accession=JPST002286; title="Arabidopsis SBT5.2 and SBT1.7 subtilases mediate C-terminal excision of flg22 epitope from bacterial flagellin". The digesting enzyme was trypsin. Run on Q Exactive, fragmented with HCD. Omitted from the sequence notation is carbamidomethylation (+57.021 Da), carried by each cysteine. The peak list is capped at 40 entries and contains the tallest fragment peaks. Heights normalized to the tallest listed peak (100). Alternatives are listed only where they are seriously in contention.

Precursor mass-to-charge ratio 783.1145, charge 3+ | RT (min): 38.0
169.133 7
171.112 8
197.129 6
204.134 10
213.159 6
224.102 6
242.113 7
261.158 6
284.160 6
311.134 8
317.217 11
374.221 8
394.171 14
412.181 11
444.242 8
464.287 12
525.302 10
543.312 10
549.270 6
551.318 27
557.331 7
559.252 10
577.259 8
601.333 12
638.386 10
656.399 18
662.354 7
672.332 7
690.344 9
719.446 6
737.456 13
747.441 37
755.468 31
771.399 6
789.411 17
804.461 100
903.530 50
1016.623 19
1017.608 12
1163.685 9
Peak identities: y2 +GK = 204.134, y3 +L = 317.217, y4 +F = 464.287, y5 +S = 551.318, y7 +PV = 747.441, y7^2+ = 374.221, y8 +G = 804.461, y9 +V = 903.530, y10 +L = 1016.623, y11 +F = 1163.685, b2 +VA = 171.112, b6 = 543.312, b7 +L = 656.399, b8 +V = 755.468, b6-H2O = 525.302, b7-H2O = 638.386, b8-H2O = 737.456, int. VP-CO = 169.133, int. VP = 197.129, int. LV = 213.159, int. PSG-H2O = 224.102, int. PSG = 242.113, int. FL = 261.158, int. VPS = 284.160, int. PSGSTF = 577.259, int. PVSFLG = 601.333
Possible identities:
* VAASTLLVPSGSTFLVGPVSFLGK [0.99]
Calculated mass: 2346.3199 Da
Mass error: +0.8 ppm
Share of listed intensity explained: 78%
Backbone bonds with an ion: 13 of 23
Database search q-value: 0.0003
Order not fixed by the main ion series: V1-A2, A3-L6, P9-T13, P18-V19, G23-K24